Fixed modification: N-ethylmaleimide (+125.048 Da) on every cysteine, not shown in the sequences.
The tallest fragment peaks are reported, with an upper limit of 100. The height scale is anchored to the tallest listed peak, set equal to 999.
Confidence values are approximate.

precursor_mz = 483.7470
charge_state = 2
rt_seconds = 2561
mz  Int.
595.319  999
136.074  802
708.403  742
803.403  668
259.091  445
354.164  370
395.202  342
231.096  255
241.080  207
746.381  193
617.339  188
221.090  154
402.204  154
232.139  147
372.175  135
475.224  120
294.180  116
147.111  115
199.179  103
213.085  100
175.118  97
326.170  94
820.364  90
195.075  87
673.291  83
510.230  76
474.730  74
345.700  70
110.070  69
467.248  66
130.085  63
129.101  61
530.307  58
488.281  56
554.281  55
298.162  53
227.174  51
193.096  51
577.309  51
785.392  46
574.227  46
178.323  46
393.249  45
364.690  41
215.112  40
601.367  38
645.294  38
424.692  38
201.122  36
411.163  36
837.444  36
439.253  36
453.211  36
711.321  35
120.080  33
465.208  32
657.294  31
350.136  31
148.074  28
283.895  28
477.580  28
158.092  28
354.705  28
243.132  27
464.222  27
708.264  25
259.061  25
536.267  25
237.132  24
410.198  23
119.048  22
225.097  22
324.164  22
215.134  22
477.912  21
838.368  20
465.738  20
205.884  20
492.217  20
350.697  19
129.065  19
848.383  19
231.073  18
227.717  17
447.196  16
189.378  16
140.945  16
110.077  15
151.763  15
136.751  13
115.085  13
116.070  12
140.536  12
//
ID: EELLSYGR
ID confidence: near certain
Other contenders: nothing close
PTMs: none
Formula: C42H67N11O15
Calculated mass: 965.4818 Da
Error: -2.4 ppm
Bond coverage: 6 of 7
Residues the ladder does not order: L4-S5
Fragment assignments:
136.074	imm. Y
158.092	y1-NH3
175.118	y1
193.096	int YG-CO
199.179	int LL-CO
201.122	int LS
215.112	y2-NH3
221.090	int YG
227.174	int LL
231.096	a2
232.139	y2
241.080	b2-H2O
243.132	int EL
259.091	b2
298.162	y5++
345.700	y6-H2O++
354.164	b3-H2O
354.705	y6++
372.175	b3
395.202	y3
464.222	y4-H2O
465.208	y4-NH3
467.248	b4-H2O
554.281	b5-H2O
577.309	y5-H2O
595.319	y5
708.403	y6
837.444	y7

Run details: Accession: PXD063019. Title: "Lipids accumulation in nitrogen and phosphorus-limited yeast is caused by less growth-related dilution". The study covers Yarrowia lipolytica and Rhodotorula toruloides. enzyme=trypsin. The method of fragmentation was HCD.